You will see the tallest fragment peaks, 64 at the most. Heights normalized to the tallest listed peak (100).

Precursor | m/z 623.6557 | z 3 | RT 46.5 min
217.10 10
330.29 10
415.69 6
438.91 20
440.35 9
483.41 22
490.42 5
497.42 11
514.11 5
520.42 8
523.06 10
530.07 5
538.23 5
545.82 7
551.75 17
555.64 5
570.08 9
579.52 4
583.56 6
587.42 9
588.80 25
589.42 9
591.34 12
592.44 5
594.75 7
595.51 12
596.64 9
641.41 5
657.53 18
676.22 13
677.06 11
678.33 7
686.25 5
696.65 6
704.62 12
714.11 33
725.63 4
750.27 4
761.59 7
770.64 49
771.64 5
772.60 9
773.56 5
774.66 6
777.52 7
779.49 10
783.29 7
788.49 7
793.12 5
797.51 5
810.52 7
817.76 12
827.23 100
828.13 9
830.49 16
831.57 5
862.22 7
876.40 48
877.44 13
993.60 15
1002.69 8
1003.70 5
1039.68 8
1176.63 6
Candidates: {"SELILHHYPTSPFAEK": 0.99}
Mods: none
Molecular formula: C87H129N21O25
Theoretical neutral mass: 1867.9468 Da
Intensity explained: 61%
Bond coverage: 12 of 15
Measured neutral mass: 1867.945 Da
Order taken from the database: S1-E2, P12-A14
Marked peaks:
| m/z | ion |
|---|---|
| 827.23 | y14++ |
| 770.64 | y13++ |
| 876.40 | y8 |
| 714.11 | y12++ |
| 588.80 | y10++ |
| 438.91 | y8++ or y11+++ |
| 657.53 | y11++ |
| 551.75 | y14+++ |
| 830.49 | b7 |
| 993.60 | b8 |
| 877.44 | y8 M+1 |
| 591.34 | y5 |
| 497.42 | b8++ |
| 779.49 | y7 |
| 330.29 | b3 |
| 217.10 | b2 |
| 587.42 | b10-H2O++ |
| 1039.68 | y9 |
| 520.42 | y9++ |
| 678.33 | y6 |
| 862.22 | b15++ |
| 1176.63 | y10 |
| 797.51 | b14++ |
| 831.57 | b7 M+1 |
| 592.44 | y5 M+1 |

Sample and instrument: The peptides come from proteins digested with trypsin. The fragment scans are low resolution (about ±0.5 m/z).